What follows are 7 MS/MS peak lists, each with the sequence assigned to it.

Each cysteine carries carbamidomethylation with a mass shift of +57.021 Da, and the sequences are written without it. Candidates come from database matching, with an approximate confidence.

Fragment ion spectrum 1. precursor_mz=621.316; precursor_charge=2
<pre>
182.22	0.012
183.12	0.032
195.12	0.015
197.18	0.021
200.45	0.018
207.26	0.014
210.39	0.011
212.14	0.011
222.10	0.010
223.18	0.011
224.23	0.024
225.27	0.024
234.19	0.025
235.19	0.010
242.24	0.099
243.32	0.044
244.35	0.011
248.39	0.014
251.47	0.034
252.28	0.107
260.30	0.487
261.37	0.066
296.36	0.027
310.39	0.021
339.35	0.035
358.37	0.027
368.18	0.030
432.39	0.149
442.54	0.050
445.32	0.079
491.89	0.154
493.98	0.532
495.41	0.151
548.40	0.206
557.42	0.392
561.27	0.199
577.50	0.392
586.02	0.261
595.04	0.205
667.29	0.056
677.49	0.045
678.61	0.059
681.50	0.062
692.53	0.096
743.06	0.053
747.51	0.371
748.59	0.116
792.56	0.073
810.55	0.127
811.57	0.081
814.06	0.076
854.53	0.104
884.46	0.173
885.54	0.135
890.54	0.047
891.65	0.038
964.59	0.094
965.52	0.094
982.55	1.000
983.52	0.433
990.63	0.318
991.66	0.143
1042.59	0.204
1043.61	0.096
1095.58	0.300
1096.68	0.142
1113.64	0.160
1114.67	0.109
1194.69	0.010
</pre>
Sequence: KASAHWEGDLK
How sure: almost certain
Monoisotopic mass: 1240.6200 Da
Backbone bonds with an ion: 8 of 10
Measured neutral mass: 1240.617 Da
Order not shown by the fragments: S3-A4, G8-D9
Fragment assignments: 182.22 b(2)-H2O; 183.12 b(2)-NH3; 242.24 y(2)-H2O; 260.30 y(2); 432.39 y(4); 491.89 b(9)^2; 495.41 b(5); 548.40 b(10)^2 or y(10)-H2O^2; 557.42 y(10)^2; 561.27 y(5); 681.50 b(6); 747.51 y(6); 748.59 y(6) isotope; 792.56 b(7)-H2O; 810.55 b(7); 811.57 b(7) isotope; 884.46 y(7); 964.59 b(9)-H2O; 982.55 b(9); 983.52 b(9) isotope; 1042.59 y(9); 1043.61 y(9) isotope; 1095.58 b(10); 1096.68 b(10) isotope; 1113.64 y(10); 1114.67 y(10) isotope

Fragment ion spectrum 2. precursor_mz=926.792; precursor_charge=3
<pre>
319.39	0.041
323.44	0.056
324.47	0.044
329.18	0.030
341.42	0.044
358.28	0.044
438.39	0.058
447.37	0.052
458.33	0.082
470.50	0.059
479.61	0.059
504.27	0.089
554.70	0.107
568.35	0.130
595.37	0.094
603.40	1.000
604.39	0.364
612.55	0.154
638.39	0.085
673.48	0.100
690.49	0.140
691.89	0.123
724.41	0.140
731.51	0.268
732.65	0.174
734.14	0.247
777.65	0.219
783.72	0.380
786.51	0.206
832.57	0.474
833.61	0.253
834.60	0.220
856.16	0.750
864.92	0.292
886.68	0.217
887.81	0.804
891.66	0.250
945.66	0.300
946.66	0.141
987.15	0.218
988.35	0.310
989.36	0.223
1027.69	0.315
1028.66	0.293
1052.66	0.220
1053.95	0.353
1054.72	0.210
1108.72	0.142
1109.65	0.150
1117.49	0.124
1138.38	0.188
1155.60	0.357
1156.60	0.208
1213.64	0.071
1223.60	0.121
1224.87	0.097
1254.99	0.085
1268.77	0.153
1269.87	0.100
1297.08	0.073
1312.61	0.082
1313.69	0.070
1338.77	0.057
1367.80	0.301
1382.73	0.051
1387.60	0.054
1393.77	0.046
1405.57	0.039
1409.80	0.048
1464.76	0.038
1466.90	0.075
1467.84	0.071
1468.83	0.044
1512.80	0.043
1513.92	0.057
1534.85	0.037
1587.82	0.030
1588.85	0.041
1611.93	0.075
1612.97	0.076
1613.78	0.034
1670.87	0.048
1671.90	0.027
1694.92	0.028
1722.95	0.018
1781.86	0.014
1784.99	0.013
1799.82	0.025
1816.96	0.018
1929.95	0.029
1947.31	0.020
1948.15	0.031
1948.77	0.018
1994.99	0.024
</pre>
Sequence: GEEDNKIQGLEVGADDYITKPFSPR
How sure: almost certain
Monoisotopic mass: 2777.3508 Da
Backbone bonds with an ion: 15 of 24
Measured neutral mass: 2777.354 Da
Order not shown by the fragments: G1-E2, E3-N5, Q8-L10, P21-R25
Fragment assignments: 603.40 y(5); 604.39 y(5) isotope; 612.55 y(10)^2; 673.48 b(6); 731.51 y(6); 734.14 y(13)^2; 783.72 y(14)^2 or y(21)^3; 786.51 b(7); 832.57 y(7); 833.61 y(7) isotope; 864.92 y(23)^3; 945.66 y(8); 946.66 y(8) isotope; 988.35 y(18)-H2O^2; 1053.95 y(19)^2; 1108.72 y(9); 1117.49 y(20)^2; 1213.64 b(11); 1223.60 y(10); 1297.08 y(23)^2; 1312.61 b(12); 1313.69 b(12) isotope; 1338.77 y(11); 1409.80 y(12); 1466.90 y(13); 1467.84 y(13) isotope; 1670.87 b(16); 1671.90 b(16) isotope; 1694.92 y(15); 1816.96 b(17)-NH3; 1929.95 b(18)-NH3

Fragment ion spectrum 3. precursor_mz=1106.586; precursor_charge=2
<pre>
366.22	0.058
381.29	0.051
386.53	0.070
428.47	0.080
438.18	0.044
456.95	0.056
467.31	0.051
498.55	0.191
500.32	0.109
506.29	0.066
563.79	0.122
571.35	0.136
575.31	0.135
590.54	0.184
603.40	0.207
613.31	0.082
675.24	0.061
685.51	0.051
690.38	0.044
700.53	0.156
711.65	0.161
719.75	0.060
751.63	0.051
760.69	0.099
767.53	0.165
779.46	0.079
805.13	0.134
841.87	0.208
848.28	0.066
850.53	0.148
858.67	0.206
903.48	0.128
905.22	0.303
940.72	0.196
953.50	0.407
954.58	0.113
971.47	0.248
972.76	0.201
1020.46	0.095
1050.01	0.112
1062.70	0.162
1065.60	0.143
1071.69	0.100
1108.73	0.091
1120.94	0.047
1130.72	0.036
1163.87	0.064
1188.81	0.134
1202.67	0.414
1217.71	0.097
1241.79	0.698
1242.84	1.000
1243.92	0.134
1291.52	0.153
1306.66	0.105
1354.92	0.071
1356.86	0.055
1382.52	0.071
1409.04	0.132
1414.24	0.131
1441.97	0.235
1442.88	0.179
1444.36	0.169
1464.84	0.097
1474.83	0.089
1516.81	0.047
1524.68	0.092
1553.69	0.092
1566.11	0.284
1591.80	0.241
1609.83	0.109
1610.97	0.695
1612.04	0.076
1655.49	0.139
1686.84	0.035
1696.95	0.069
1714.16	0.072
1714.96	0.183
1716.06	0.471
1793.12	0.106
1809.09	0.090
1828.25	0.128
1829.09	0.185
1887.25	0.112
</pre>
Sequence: EDWTAPASLPFGELTVIPLR
How sure: highly likely
Monoisotopic mass: 2211.1576 Da
Backbone bonds with an ion: 7 of 19
Measured neutral mass: 2211.157 Da
Order not shown by the fragments: E1-A5, P10-G12, E13-V16, I17-R20
Fragment assignments: 498.55 y(4); 575.31 a(5); 603.40 b(5); 700.53 b(6); 940.72 y(8); 953.50 b(9)-H2O; 954.58 b(9)-H2O isotope; 971.47 b(9); 1241.79 y(11); 1354.92 y(12); 1441.97 y(13); 1442.88 y(13) isotope; 1696.95 b(16)-H2O; 1714.96 b(16)

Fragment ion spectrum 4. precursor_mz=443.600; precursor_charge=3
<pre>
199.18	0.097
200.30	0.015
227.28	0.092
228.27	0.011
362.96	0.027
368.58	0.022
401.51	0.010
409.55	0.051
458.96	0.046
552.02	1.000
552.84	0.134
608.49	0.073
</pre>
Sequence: LLWVFIERPR
How sure: highly likely
Monoisotopic mass: 1327.7765 Da
Backbone bonds with an ion: 4 of 9
Measured neutral mass: 1327.778 Da
Order not shown by the fragments: F5-R10
Fragment assignments: 199.18 a(2); 227.28 b(2); 368.58 y(8)^3; 409.55 y(6)^2; 458.96 y(7)^2; 552.02 y(8)^2; 608.49 y(9)^2

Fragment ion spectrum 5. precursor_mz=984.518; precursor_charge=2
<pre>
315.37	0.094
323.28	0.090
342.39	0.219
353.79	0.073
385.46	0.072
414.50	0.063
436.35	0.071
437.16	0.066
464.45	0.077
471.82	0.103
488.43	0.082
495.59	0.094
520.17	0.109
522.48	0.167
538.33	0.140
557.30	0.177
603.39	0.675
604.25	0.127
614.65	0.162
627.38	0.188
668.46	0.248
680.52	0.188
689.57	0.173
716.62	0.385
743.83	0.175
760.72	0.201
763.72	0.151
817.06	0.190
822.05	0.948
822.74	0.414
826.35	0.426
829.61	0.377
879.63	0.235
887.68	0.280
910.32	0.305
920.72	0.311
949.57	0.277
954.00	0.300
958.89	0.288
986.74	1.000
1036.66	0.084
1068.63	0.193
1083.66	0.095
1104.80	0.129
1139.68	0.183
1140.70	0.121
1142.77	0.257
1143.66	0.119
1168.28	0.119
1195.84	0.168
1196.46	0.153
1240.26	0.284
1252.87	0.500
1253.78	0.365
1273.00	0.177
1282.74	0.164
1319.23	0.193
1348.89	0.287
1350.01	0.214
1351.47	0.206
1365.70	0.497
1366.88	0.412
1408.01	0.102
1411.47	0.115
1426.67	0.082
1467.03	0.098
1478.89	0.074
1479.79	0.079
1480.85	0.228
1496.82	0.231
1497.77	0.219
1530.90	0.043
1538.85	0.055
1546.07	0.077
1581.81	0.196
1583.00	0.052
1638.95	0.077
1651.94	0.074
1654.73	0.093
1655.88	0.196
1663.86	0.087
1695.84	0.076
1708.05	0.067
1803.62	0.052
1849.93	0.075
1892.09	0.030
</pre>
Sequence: ISIGTPEQNQALIDGLGEL
How sure: almost certain
Monoisotopic mass: 1967.0211 Da
Backbone bonds with an ion: 9 of 18
Measured neutral mass: 1967.021 Da
Order not shown by the fragments: I1-I3, G4-T5, P6-Q8, N9-Q10, G15-G17, E18-L19
Fragment assignments: 488.43 y(5); 603.39 y(6); 604.25 y(6) isotope; 680.52 b(7)-H2O; 716.62 y(7); 826.35 b(8); 829.61 y(8); 1068.63 b(10); 1139.68 b(11); 1140.70 b(11) isotope; 1142.77 y(11); 1143.66 y(11) isotope; 1252.87 b(12); 1253.78 b(12) isotope; 1348.89 b(13)-NH3; 1350.01 b(13)-NH3 isotope; 1365.70 b(13); 1366.88 b(13) isotope; 1478.89 y(14)-H2O; 1479.79 y(14)-NH3; 1480.85 b(14); 1496.82 y(14); 1497.77 y(14) isotope; 1654.73 y(16); 1708.05 b(17)

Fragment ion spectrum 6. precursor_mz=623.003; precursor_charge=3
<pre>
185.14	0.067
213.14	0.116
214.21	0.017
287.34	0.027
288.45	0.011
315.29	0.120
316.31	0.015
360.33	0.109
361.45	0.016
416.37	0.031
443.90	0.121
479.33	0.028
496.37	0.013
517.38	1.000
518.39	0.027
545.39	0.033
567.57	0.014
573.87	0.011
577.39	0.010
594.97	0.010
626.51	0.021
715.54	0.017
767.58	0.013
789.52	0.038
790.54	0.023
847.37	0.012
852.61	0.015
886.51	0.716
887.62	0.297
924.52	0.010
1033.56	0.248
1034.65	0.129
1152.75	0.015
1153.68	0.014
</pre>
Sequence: TPALLADGLANDVAEQLR
How sure: highly likely
Monoisotopic mass: 1865.9847 Da
Backbone bonds with an ion: 6 of 17
Measured neutral mass: 1865.987 Da
Order not shown by the fragments: T1-L5, A6-L9, A10-D12, Q16-R18
Fragment assignments: 416.37 y(3); 496.37 b(5); 545.39 y(4); 626.51 b(13)^2; 715.54 y(6); 852.61 b(9); 1152.75 b(12)

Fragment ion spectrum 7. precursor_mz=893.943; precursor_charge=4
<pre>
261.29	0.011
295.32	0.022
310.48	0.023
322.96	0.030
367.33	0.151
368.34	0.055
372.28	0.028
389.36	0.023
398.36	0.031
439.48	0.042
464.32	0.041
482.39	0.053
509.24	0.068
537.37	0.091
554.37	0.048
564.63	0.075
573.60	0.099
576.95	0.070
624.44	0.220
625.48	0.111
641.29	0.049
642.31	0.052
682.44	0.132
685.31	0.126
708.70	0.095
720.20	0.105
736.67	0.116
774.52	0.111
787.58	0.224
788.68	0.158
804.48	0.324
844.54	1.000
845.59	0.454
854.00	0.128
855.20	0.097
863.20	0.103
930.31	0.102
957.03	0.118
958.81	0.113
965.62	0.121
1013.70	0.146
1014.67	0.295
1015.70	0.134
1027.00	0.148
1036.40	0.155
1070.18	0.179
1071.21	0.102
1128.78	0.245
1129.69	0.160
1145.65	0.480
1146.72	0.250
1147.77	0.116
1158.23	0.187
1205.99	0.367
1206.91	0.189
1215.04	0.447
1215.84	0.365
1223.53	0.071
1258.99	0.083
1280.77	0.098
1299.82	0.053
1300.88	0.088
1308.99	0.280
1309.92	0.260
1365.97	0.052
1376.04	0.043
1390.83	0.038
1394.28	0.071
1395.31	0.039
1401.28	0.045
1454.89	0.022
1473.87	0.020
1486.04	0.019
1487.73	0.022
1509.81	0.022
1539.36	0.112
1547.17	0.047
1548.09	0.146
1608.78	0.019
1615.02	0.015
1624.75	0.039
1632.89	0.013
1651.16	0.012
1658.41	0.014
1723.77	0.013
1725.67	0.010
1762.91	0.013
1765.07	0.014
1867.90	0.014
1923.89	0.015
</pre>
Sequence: GDYKPNVNEQPGSASVVQSISSSLNGIGYSGIGYK
How sure: almost certain
Monoisotopic mass: 3571.7431 Da
Backbone bonds with an ion: 15 of 34
Measured neutral mass: 3571.743 Da
Order not shown by the fragments: G1-K4, P5-V7, N8-Q10, P11-V16, V17-I20, S22-L24, G31-I32, Y34-K35
Fragment assignments: 310.48 y(2); 367.33 y(3); 464.32 b(4); 537.37 y(5); 573.60 b(10)^2; 624.44 y(6); 625.48 y(6) isotope; 708.70 y(14)^2; 774.52 b(7); 787.58 y(7); 844.54 y(8); 845.59 y(8) isotope; 863.20 b(17)-H2O^2; 965.62 y(19)^2; 1014.67 y(10); 1015.70 y(10) isotope; 1036.40 b(20)^2; 1128.78 y(11); 1129.69 y(11) isotope; 1145.65 b(10); 1146.72 b(10) isotope; 1205.99 y(25)-H2O^2; 1215.04 y(25)^2; 1223.53 b(24)^2; 1308.99 b(26)^2; 1509.81 b(30)-H2O^2

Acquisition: Peptides were generated by digestion with trypsin. Acquisition instrument: LTQ Orbitrap Velos. Fragment tolerance: 0.5 m/z.